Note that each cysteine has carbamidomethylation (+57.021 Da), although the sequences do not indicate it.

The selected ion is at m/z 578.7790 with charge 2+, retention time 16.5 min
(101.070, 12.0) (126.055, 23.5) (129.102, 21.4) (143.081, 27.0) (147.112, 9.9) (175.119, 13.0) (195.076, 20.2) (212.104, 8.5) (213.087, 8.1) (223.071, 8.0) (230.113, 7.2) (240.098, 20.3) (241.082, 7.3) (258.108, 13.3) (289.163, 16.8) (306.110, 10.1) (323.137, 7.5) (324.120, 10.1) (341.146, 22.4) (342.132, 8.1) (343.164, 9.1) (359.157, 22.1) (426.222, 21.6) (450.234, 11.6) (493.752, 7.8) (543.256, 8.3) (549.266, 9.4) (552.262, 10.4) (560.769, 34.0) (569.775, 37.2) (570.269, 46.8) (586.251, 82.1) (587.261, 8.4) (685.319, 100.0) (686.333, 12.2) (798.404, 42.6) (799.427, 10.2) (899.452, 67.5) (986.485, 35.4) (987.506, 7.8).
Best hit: [+42.0106]-QSTIVCHNR
How sure: almost certain
Modifications: acetylation on the N-terminus | Molecular formula: C46H77N17O16S | Error: -1.8 ppm | Protein match: DNA damage-binding protein 1 (DDB1, Q16531) | Residues: 255-263 | Organism: Homo sapiens | Observed mass: 1155.543 Da
Assigned peaks:
immonium Q	101.070
a1	143.081
y1	175.119
a2	230.113
b2-H2O	240.098
b2-NH3	241.082
b2	258.108
y2	289.163
b3-H2O	341.146
b3-NH3	342.132
y5^2	343.164
b3	359.157
y3	426.222
y7^2	450.234
parent-H2O^2	569.775
parent-NH3^2	570.269
y4	586.251
y5	685.319
y6	798.404
y7	899.452
y8	986.485

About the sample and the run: Species: Homo sapiens. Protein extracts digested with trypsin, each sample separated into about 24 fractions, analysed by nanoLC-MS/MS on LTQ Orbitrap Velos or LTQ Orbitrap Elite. Enzymatic digestion was performed using trypsin. The technique used to fragment the peptides was HCD.